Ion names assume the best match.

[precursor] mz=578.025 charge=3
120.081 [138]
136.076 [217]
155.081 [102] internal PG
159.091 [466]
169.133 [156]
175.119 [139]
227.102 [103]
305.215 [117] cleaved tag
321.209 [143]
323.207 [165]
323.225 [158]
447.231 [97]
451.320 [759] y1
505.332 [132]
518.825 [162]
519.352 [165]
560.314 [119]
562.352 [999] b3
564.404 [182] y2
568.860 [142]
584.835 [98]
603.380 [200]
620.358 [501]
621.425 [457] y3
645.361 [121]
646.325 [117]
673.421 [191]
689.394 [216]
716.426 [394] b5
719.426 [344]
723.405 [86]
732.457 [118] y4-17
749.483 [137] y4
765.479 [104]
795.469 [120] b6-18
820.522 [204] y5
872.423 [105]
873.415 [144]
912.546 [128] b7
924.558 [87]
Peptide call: (+304.21)-SGLPGPVAQGLK(+304.21)
Posterior probability: 0.99
Elemental formula: C66[13C]14H136N16[15N]4O21
From protein: Importin-9 (Ipo9, Q91YE6)
Protein positions: 11-22
Cleavage: one end was not made by the enzyme
Residues the ladder does not order: S1-L3, P4-G5, P6-V7

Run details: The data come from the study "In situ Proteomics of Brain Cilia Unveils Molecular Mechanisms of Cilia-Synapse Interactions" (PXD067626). organism=Mus musculus. Sample details: extract: streptavidin-enriched biotinylated proteins; fraction: fraction 9. The sample was digested using trypsin. Fragmentation type: HCD.